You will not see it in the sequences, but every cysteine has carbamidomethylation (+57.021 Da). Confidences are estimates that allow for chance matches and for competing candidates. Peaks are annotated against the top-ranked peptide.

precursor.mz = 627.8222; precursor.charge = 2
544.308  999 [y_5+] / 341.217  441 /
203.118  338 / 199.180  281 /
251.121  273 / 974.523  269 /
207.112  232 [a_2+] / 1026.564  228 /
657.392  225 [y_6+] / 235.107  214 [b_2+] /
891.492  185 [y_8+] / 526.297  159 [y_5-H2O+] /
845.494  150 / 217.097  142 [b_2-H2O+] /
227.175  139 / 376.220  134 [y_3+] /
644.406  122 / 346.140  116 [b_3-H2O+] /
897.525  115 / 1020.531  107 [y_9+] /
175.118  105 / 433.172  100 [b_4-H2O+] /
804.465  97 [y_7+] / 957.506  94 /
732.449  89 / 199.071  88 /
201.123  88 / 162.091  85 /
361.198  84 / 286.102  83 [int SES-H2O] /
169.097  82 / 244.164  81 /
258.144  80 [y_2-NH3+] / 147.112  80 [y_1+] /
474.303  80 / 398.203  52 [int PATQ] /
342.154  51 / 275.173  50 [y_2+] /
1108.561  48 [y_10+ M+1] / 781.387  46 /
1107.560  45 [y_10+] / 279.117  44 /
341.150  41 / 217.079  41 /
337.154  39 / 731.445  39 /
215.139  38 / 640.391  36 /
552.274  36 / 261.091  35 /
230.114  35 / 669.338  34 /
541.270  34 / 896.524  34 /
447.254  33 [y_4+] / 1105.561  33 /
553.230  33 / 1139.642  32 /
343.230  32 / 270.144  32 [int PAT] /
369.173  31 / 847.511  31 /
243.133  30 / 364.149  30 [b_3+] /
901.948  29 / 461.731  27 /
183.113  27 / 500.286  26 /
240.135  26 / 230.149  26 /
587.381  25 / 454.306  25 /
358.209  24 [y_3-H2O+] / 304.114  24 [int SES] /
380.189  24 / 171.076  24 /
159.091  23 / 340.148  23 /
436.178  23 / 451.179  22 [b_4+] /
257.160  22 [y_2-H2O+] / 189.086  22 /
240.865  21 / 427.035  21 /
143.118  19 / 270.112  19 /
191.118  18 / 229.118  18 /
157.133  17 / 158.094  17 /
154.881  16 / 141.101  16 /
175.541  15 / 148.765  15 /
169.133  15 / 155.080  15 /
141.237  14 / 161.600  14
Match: FSESFIPATQK
Certainty: 0.99
Monoisotopic mass: 1253.6292 Da | Intensity explained: 42% | Backbone bonds with an ion: 10 of 10 | Protein's organism: Bdellovibrio bacteriovorus | Residues whose order the peaks leave open: none

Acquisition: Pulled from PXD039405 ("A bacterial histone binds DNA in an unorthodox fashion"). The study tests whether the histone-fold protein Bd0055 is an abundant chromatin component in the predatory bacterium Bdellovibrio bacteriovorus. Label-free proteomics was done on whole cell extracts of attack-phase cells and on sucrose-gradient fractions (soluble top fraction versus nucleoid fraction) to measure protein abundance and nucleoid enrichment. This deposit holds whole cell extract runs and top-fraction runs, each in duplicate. The sample: organism: Bdellovibrio bacteriovorus; material: cells; extract: whole cell extract; method: Q Exactive, HCD, 120 min gradient. Cleavage enzyme: trypsin. Precursor fragmentation: HCD.